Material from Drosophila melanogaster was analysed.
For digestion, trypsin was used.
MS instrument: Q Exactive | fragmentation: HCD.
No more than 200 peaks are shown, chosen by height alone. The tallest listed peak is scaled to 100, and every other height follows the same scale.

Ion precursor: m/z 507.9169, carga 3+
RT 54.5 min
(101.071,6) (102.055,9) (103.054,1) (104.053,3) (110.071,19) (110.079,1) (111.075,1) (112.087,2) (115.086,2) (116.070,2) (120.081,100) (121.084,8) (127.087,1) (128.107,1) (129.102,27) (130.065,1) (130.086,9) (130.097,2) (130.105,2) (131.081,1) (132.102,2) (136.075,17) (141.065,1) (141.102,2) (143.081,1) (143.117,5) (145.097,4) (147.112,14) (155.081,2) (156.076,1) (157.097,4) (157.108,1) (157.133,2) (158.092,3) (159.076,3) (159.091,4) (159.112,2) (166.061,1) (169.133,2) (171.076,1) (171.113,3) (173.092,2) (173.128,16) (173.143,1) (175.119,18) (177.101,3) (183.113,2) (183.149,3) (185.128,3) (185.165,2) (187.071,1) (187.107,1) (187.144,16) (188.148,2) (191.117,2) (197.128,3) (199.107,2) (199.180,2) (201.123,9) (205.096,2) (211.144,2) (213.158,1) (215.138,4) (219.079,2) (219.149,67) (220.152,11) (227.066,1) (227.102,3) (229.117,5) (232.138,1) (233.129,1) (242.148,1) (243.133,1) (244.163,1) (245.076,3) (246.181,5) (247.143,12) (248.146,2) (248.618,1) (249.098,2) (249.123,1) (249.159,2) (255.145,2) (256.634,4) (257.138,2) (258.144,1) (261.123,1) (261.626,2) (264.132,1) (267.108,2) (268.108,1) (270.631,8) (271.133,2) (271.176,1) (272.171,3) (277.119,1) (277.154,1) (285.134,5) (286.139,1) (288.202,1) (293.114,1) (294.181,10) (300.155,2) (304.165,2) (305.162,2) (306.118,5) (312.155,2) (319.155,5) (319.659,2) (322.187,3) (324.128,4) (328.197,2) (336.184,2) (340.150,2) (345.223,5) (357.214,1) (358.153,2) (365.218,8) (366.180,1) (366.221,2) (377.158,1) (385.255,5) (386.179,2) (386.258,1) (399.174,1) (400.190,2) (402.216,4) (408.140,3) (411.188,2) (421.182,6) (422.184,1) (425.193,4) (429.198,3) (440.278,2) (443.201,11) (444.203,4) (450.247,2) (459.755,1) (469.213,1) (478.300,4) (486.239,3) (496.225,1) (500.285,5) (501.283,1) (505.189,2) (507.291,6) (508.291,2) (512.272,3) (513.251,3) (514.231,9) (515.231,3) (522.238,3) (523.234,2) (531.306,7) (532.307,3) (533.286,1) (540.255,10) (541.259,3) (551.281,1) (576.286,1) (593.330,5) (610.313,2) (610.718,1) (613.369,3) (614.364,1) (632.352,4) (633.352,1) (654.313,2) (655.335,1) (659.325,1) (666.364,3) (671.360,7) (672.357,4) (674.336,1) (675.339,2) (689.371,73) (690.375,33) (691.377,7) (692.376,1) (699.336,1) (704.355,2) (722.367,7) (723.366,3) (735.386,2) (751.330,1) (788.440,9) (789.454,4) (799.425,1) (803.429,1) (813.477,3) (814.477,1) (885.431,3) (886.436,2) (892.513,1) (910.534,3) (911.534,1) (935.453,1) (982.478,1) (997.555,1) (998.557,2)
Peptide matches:
1) FHTGPPYEDIAFK (secure, 99%)
Mods: none; Chemical formula: C73H100N16O20; Theoretical neutral mass: 1520.7300 Da; Share of listed intensity explained: 36%; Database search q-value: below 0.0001; Precursor neutral mass: 1520.729 Da; Order taken from the database: F1-H2
Peak assignments:
102.06	imm(E)
110.07	imm(H)
111.08	imm(H) M+1
120.08	imm(F)
121.08	imm(F) M+1
129.10	y1-H2O
130.09	y1-NH3
136.08	imm(Y)
147.11	y1
183.11	y3++
261.63	b5-H2O++
270.63	b5++
271.13	b5++ M+1
277.15	y2-NH3
285.13	b2
286.14	b2 M+1
294.18	y2
300.16	int. DIA
319.16	b6++
319.66	b6++ M+1
365.22	y3
366.22	y3 M+1
386.18	b3
408.14	int. YED
425.19	b4-H2O
429.20	int. EDIA
443.20	b4
444.20	b4 M+1
478.30	y4
505.19	int. PYED
522.24	b5-H2O
540.26	b5
541.26	b5 M+1
593.33	y5
704.36	y6-H2O
722.37	y6
723.37	y6 M+1
885.43	y7
886.44	y7 M+1
982.48	y8